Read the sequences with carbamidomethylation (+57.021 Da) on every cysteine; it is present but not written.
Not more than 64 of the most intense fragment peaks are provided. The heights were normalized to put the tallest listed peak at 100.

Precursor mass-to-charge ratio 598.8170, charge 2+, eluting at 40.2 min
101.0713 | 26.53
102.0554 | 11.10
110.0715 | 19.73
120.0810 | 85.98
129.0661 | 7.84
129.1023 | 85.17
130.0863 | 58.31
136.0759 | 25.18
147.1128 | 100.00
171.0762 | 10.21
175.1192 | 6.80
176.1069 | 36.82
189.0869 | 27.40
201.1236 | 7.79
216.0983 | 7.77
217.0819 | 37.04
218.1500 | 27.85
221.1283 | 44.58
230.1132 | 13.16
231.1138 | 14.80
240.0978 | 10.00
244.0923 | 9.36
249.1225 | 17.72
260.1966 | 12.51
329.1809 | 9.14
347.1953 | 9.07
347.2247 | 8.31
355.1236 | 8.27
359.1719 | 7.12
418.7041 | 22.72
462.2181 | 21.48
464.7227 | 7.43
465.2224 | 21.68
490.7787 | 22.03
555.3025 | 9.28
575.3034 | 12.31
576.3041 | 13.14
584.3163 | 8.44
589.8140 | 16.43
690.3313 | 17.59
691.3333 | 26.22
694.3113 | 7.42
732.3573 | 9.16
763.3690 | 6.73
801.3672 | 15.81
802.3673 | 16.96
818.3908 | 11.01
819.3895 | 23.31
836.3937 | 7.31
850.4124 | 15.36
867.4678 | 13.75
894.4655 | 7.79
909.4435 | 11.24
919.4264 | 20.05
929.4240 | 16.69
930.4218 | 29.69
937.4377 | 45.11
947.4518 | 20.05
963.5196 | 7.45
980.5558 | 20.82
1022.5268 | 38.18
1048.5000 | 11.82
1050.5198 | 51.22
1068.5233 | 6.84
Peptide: SELNRYSSLK
P(correct): 0.99
Other contenders: none in contention
Modifications: none; Molecular formula: C51H85N15O18; Mass error: -0.2 ppm; Explained intensity: 47%; Cleavages seen: 7 of 9; Taxon: Homo sapiens; Precursor neutral mass: 1195.619 Da
Fragment annotation: {"147.1128": "y1", "129.1023": "y1-H2O", "130.0863": "y1-NH3", "1050.5198": "b9", "937.4377": "b8", "1022.5268": "a9", "217.0819": "b2", "189.0869": "a2", "136.0759": "immonium Y", "490.7787": "y8++", "980.5558": "y8", "919.4264": "b8-H2O", "589.8140": "prec-H2O++", "850.4124": "b7", "867.4678": "y7", "260.1966": "y2", "909.4435": "a8", "102.0554": "immonium E", "555.3025": "y9++", "347.2247": "y3", "963.5196": "y8-NH3", "763.3690": "b6"}

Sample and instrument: The biological material was derived from Homo sapiens. Recorded for this sample: material: brain; extract: sarkosyl-insoluble fraction; method: label-free LC-MS/MS, Q Exactive Plus. Protein cleavage by trypsin. The fragments were produced by HCD.